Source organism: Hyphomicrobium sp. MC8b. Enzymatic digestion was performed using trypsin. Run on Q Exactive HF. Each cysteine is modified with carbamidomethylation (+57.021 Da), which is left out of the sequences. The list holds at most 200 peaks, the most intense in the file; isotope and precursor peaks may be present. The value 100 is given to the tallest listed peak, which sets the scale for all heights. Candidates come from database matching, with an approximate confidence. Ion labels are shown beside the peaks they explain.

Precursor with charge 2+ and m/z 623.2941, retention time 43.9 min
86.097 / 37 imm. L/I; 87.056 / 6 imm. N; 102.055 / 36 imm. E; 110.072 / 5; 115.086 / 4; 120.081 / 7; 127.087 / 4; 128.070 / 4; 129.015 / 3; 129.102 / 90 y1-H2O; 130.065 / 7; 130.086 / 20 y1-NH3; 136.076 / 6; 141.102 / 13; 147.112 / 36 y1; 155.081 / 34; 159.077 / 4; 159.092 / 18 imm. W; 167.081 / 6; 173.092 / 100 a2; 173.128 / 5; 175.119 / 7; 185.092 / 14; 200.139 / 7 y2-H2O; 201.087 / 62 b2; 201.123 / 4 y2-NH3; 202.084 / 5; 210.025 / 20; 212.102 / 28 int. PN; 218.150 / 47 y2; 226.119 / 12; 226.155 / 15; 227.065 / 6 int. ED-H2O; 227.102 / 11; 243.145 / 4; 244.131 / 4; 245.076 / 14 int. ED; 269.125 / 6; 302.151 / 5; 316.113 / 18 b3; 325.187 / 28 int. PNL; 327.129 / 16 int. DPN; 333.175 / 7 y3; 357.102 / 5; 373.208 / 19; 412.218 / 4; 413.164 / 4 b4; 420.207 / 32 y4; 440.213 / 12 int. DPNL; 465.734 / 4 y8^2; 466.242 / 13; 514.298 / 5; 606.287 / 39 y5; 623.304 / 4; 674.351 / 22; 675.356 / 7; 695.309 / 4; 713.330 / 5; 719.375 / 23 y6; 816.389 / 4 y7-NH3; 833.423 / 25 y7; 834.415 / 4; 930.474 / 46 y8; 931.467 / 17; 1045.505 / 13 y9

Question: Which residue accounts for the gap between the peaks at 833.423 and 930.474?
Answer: The spacing comes out at 97.051. That corresponds to proline (P), residue mass 97.053.

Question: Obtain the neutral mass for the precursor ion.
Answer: Computed: 1244.574 Da. Method: (m/z − 1.00728) × 2.

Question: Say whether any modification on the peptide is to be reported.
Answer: No, none.

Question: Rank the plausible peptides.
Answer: AEDPNLWSDAK
Match confidence: confident